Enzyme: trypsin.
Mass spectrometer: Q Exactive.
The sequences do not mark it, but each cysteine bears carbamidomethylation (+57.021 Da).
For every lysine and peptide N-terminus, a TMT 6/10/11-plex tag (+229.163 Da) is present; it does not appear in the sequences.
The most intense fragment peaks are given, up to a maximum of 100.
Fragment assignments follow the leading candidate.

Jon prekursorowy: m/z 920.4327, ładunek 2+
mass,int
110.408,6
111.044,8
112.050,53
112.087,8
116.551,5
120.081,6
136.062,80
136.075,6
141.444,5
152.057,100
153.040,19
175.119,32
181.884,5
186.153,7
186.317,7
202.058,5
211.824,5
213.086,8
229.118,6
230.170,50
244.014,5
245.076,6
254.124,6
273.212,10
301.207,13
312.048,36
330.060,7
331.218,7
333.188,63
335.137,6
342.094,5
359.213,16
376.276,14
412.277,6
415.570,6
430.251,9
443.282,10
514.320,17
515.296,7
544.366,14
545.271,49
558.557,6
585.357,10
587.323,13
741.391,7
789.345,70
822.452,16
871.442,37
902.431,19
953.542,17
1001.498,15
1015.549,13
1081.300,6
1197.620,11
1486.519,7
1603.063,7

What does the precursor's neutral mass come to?
Take the m/z, subtract 1.00728, multiply what remains by 2, and you get 1838.851 Da.

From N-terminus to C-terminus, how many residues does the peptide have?
Residues: 14.

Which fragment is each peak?
immonium R-NH3 112.087 | y1 175.119 | cleaved tag 230.170 | a1 273.212 | b1 301.207 | y3 333.188 | b2 430.251 | y7-H3PO4 741.391 | b5 789.345 | prec-H3PO4^2 871.442 | b6 902.431 | y9-H3PO4 953.542 | b7 1001.498 | b9-H3PO4 1197.620

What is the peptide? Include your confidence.
* AEDEDIVLT[+79.9663]PDGTR | very high

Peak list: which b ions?
b1, b2, b5, b6 and b7.

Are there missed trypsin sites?
Count: 0.

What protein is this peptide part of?
Partitioning defective 3 homolog (PARD3, Q8TEW0), residues 571 to 584.